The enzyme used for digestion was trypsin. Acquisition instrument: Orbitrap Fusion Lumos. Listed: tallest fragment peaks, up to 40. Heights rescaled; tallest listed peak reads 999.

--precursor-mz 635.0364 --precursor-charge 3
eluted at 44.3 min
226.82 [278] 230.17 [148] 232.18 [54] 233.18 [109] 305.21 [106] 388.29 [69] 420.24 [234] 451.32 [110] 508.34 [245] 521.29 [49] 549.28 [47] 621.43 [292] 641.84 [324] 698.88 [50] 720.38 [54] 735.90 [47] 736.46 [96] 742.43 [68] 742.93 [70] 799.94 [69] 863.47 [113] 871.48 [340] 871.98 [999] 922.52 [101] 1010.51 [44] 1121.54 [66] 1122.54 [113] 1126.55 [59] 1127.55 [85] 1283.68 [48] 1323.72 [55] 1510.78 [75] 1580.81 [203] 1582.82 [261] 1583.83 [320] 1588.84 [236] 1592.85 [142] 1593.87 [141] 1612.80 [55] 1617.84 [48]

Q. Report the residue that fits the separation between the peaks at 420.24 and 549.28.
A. Here the gap is 129.04, a match for glutamate (E) with its residue mass of 129.04.

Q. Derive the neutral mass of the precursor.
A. It is 1902.087 Da, since (m/z − 1.00728) × 3 gives that value.

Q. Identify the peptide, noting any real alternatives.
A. [+304.2071]-DEK[+304.2071]GEDIGK[+304.2071] (99%)

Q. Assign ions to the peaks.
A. 641.84 [b6 2+], 621.43 [y3], 508.34 [y2], 420.24 [b1], 451.32 [y1], 305.21 [whole tag], 922.52 [y6], 742.93 [y8 2+ isotope], 742.43 [y8 2+], 521.29 [a2], 549.28 [b2]

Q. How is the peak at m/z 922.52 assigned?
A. The identity of the m/z 922.52 peak is y6: the last 6 residues (GEDIGK), charge 1+.

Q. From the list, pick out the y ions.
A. y1, y2, y3, y6 and y8.

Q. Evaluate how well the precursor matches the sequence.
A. Theoretical m/z = 635.0366, thus error = -0.3 ppm.